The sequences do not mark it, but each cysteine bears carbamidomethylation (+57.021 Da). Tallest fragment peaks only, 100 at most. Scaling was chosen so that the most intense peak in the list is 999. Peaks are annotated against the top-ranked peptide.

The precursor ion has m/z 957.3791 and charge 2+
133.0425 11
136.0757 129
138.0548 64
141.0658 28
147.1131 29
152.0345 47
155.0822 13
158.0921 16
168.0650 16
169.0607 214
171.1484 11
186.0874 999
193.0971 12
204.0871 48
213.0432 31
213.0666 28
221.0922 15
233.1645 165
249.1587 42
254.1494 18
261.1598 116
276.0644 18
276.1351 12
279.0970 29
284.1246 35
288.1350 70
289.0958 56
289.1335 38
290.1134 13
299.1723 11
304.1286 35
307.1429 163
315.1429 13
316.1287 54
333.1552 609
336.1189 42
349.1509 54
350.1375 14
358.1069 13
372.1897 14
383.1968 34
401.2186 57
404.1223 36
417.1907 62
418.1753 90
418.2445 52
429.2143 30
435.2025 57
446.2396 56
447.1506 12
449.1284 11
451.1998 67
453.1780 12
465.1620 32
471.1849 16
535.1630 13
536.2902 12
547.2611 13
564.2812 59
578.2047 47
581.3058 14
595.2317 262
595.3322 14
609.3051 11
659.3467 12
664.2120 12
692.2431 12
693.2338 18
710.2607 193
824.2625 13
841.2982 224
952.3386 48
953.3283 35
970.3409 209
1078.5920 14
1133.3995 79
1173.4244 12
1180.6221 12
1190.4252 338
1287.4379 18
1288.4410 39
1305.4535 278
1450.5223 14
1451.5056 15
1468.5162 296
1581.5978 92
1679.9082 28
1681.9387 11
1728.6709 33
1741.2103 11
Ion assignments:
186.09 → b2
333.16 → b3
1190.43 → y9
1468.52 → y11
1305.45 → y10
595.23 → y4
841.30 → y6
169.06 → b2-NH3
970.34 → y7
710.26 → y5
233.16 → internal-FL-CO
307.14 → y2
136.08 → Y immonium
261.16 → internal-FL
1581.60 → y12
418.18 → y3-NH3
1133.40 → y8
417.19 → y3-H2O
435.20 → y3
289.10 → internal-CQ
446.24 → b4
316.13 → b3-NH3
418.24 → a4
952.34 → y7-H2O
578.20 → y4-NH3
336.12 → internal-YDG
289.13 → y2-H2O
404.12 → internal-DCQ
1728.67 → y13
465.16 → internal-DGYE
429.21 → b4-NH3
279.10 → internal-YD
147.11 → y1
693.23 → y5-NH3
1287.44 → y10-H2O
276.06 → internal-DC
158.09 → a2
221.09 → internal-GY
581.31 → a5
535.16 → internal-MDCQ
315.14 → b3-H2O
290.11 → y2-NH3
692.24 → y5-H2O
276.14 → internal-QF
193.10 → internal-GY-CO
133.04 → C(cam) immonium
609.31 → b5
449.13 → internal-CQC
Possible sequences:
* GQFLYDGYEMDCQCK - almost certain
Modified residues: only the fixed ones
Calculated monoisotopic mass: 1912.7430 Da
Error: +0.3 ppm
Intensity explained: 83%
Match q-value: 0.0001
Order not shown by the fragments: G1-Q2

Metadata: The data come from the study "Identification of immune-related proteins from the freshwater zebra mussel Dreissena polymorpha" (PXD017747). In terms of species, the sample is from Dreissena polymorpha. The peptides result from digestion with trypsin. Which instrument? Q Exactive HF.